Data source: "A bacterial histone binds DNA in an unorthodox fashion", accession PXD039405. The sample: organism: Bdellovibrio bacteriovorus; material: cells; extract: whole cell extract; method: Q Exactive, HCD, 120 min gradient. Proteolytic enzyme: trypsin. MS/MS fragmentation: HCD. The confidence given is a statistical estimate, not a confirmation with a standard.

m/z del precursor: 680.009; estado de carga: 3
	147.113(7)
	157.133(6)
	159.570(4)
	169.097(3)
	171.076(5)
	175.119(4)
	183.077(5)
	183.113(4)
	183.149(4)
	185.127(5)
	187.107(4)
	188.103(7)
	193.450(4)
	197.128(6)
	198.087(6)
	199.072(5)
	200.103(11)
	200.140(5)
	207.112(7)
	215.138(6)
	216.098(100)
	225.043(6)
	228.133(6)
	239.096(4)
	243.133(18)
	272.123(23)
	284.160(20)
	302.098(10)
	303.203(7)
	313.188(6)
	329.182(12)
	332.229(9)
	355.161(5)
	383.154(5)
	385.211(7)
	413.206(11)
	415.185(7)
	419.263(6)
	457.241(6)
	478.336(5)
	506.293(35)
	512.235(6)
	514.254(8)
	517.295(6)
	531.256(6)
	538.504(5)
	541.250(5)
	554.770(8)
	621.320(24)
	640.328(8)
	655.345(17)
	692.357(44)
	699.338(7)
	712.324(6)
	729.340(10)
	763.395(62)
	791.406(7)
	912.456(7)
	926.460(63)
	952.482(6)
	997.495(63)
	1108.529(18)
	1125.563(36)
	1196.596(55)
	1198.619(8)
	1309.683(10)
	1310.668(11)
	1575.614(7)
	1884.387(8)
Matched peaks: 147.11 = y1, 157.13 = int LA-CO, 185.13 = int LA, 188.10 = a2, 198.09 = b2-H2O, 199.07 = b2-NH3, 200.10 = int AQ, 200.14 = int NL-CO, 215.14 = int LE-CO, 216.10 = b2, 228.13 = int NL, 243.13 = int LE, 272.12 = int GDV, 302.10 = int EGD, 313.19 = int LAQ, 329.18 = b3, 332.23 = y2, 385.21 = int GDVL, 415.19 = int LEGD, 419.26 = y3, 506.29 = y4, 554.77 = y10-NH3^2+, 621.32 = y5, 655.35 = y12^2+, 692.36 = y6, 712.32 = b7-NH3, 729.34 = b7, 763.40 = y7, 926.46 = y8, 997.50 = y9, 1108.53 = y10-NH3, 1125.56 = y10, 1196.60 = y11, 1309.68 = y12
Peptide: TNLEGDVLAQAYAADSSK[+57.0215]K (0.90)
Chemical formula: C86H140N24O33 | Bond coverage: 14 of 18 | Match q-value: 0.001 | Protein's organism: Bdellovibrio bacteriovorus | Neutral mass: 2037.005 Da | Stretches of unproven order: T1-N2, E4-V7